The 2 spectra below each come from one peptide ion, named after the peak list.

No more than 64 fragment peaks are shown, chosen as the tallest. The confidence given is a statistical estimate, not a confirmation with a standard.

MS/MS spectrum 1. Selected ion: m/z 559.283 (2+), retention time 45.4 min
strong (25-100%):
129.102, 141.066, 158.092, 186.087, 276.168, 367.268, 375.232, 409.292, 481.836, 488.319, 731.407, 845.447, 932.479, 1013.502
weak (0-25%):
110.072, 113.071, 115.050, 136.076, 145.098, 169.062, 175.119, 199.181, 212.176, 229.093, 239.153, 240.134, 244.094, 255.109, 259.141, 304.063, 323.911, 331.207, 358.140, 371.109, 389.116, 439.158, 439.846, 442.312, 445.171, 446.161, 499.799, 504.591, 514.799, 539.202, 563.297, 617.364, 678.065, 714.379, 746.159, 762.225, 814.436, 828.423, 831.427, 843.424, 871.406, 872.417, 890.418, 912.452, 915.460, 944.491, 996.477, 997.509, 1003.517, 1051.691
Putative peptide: NASNNELVRT
Probability: 0.99
PTMs: none | Intensity explained: 40% | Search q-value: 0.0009 | Residues the ladder does not order: R9-T10
Annotation:
276.168: y2
375.232: y3
488.319: y4
617.364: y5
731.407: y6
845.447: y7
932.479: y8
1003.517: y9
186.087: b2
259.141: y2-17
714.379: y6-17
828.423: y7-17
915.460: y8-17
169.062: b2-17
255.109: b3-18
158.092: a2
445.171: int. SNNE

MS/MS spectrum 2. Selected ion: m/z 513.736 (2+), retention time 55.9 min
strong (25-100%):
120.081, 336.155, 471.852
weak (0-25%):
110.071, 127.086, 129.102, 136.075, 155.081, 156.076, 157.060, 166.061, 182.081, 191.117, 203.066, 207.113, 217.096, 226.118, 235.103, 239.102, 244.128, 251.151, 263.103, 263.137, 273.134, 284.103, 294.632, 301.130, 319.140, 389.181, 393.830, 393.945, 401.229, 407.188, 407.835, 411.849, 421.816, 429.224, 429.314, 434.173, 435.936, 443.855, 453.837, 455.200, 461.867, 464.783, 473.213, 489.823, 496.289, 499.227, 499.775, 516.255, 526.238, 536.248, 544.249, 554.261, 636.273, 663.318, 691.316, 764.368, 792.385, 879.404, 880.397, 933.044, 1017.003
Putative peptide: FDKYHPGY
Probability: 0.99
PTMs: none | Intensity explained: 54% | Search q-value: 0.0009 | Residues the ladder does not order: none
Annotation:
182.081: y1
239.102: y2
336.155: y3
473.213: y4
636.273: y5
764.368: y6
879.404: y7
263.103: b2
554.261: b4
691.316: b5
455.200: y4-18
536.248: b4-18
235.103: a2
127.086: int. PG-28
155.081: int. PG
244.128: int. DK
273.134: int. YH-28
301.130: int. YH
407.188: int. DKY
429.224: int. KYH
544.249: int. DKYH
110.071: Imm-H
120.081: Imm-F
136.075: Imm-Y

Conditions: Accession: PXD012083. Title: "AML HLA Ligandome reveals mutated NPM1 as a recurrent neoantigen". Sample: Homo sapiens. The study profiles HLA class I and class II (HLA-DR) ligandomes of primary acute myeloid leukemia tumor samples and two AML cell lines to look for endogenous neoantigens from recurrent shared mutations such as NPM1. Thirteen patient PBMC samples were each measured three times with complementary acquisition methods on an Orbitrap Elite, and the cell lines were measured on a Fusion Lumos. The peptides went into the measurement without being digested by a protease. MS/MS fragmentation: HCD.